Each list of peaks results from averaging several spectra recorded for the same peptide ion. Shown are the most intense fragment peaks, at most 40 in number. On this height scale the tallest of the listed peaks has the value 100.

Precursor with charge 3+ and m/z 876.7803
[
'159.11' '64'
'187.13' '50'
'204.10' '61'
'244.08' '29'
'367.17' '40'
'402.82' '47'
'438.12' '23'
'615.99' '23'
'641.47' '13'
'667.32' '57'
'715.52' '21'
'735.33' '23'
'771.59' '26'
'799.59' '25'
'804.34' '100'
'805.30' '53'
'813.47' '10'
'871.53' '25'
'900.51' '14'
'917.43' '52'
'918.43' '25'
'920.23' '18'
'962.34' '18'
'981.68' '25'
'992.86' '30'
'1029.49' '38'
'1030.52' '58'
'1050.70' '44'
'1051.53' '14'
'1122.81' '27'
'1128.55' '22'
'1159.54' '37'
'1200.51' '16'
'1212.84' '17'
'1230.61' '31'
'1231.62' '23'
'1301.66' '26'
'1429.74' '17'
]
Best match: SVENVDKQEVAGAAAELLHAASAYGK, probability 99%
Mods: none
Chemical formula: C113H182N32O40
Theoretical neutral mass: 2627.3191 Da
Fragment matches: 204.10 is y2; 367.17 is y3; 438.12 is y4; 667.32 is y7; 804.34 is y8; 402.82 is y8++; 917.43 is y9; 1030.52 is y10; 1159.54 is y11; 1230.61 is y12; 615.99 is y12++; 1301.66 is y13; 1429.74 is y15; 715.52 is y15++; 992.86 is y20++; 1050.70 is y21++; 187.13 is b2; 900.51 is b8; 1029.49 is b9; 1128.55 is b10; 735.33 is b15++; 981.68 is b19++; 1122.81 is b23-H2O++; 159.11 is a2; 1212.84 is y24-H2O++ or b24++; 805.30 is y8 iso1; 918.43 is y9 iso1; 1231.62 is y12 iso1

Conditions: Sample origin: Zea mays. Precursors were fragmented using HCD. Fragment tolerance: 0.5 m/z.